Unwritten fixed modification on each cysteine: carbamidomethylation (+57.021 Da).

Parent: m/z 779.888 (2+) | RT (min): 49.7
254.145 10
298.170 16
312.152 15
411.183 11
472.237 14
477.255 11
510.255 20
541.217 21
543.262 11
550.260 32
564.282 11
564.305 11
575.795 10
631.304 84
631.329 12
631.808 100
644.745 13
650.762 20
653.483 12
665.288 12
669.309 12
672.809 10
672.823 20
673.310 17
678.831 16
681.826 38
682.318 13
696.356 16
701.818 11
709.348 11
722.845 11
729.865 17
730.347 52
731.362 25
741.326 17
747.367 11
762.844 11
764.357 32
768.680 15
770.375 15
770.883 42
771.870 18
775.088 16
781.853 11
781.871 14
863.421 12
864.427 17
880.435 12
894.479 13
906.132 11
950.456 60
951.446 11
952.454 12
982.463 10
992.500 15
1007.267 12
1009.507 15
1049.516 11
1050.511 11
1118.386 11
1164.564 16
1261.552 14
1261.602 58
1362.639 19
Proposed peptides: unassigned
Precursor neutral mass: 1557.761 Da

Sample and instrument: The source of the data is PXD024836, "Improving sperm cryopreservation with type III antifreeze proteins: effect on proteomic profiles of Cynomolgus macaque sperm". Experimental condition: organism: Macaca fascicularis; material: sperm. Proteins were subjected to digestion with trypsin. The mass spectrometer used for acquisition was timsTOF Pro.